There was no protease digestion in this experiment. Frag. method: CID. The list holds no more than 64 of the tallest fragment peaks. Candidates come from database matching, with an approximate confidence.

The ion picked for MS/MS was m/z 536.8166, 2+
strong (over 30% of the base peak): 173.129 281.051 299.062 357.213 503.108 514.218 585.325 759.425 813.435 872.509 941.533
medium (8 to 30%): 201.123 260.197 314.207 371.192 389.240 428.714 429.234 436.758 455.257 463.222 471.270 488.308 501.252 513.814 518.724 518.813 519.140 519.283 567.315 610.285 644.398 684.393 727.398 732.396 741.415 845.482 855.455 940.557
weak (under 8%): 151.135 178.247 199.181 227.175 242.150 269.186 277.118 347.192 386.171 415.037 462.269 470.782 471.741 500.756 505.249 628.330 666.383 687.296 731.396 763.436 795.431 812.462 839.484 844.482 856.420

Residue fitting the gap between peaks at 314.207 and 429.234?
Between the peaks lies a gap of 115.027, matching aspartate (D), for which the residue mass is 115.027.

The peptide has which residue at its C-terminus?
The residue is leucine or isoleucine (L/I).

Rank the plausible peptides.
SLLDGVVEKL
Confidence: confident, 99%

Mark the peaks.
173.129 = a2+; 199.181 = internal LL-CO; 201.123 = b2+; 227.175 = internal LL; 260.197 = y2+; 314.207 = b3+; 357.213 = internal VEK; 371.192 = internal DGVV; 389.240 = y3+; 429.234 = b4+; 436.758 = y8++; 462.269 = b9-H2O++; 471.270 = b9++; 488.308 = y4+; 567.315 = b6-H2O+; 585.325 = b6+; 644.398 = y6+; 666.383 = b7-H2O+; 684.393 = b7+; 741.415 = y7-H2O+; 759.425 = y7+; 795.431 = b8-H2O+; 813.435 = b8+; 872.509 = y8+; 941.533 = b9+

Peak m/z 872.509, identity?
Ion y8+ is the peak at m/z 872.509: the last 8 residues (LDGVVEKL), charge 1+.

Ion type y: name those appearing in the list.
y2, y3, y4, y6, y7 and y8.

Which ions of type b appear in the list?
b2, b3, b4, b6, b7, b8 and b9.

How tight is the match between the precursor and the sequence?
Compared with the calculated m/z (536.8161), the error amounts to +1.0 ppm.